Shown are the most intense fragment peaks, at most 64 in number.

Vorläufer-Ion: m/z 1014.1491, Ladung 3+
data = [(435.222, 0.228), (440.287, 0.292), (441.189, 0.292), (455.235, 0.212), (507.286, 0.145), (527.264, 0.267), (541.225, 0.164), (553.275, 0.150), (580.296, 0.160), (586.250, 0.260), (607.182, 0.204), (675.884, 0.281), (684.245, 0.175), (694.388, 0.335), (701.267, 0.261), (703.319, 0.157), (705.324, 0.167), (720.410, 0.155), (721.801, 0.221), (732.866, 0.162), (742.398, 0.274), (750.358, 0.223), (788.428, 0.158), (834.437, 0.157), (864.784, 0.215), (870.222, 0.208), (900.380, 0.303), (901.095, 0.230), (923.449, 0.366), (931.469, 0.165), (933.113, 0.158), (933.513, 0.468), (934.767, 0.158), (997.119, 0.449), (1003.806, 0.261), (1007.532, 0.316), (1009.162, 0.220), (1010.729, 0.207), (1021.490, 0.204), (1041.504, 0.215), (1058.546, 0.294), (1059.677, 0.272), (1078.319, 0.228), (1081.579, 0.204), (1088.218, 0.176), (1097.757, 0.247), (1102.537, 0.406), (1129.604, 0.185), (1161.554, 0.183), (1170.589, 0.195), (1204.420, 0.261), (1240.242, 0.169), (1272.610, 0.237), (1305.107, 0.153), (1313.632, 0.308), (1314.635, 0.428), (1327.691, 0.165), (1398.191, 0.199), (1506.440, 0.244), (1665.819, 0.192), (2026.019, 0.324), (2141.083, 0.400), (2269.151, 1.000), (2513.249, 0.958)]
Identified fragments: y6 = 703.319 | y18^2 = 1021.490 | y19 = 2141.083 | y20 = 2269.151 | y21^2 = 1170.589 | y24^2 = 1313.632 | b6 = 586.250 | b7 = 701.267 | b9 = 900.380 | y8-H2O^2 = 435.222 | y24-NH3^2 = 1305.107 | b7-NH3 = 684.245
ID: DLDANGDAQVDFSEFIVFVAAITSAC(cam)HK, good
Modifications: carbamidomethylation on C26
Chemical formula: C134H202N34O45S
Theoretical neutral mass: 3039.4284 Da
Mass error: -1.0 ppm
Matched intensity: 22%
Protein match: Protein S100-P (S100P, P25815)
Protein positions: 60-87
Measured neutral mass: 3039.425 Da

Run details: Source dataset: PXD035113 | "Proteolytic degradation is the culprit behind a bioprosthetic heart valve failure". Derived from Homo sapiens. Protease used: trypsin. For these measurements the instrument was maXis.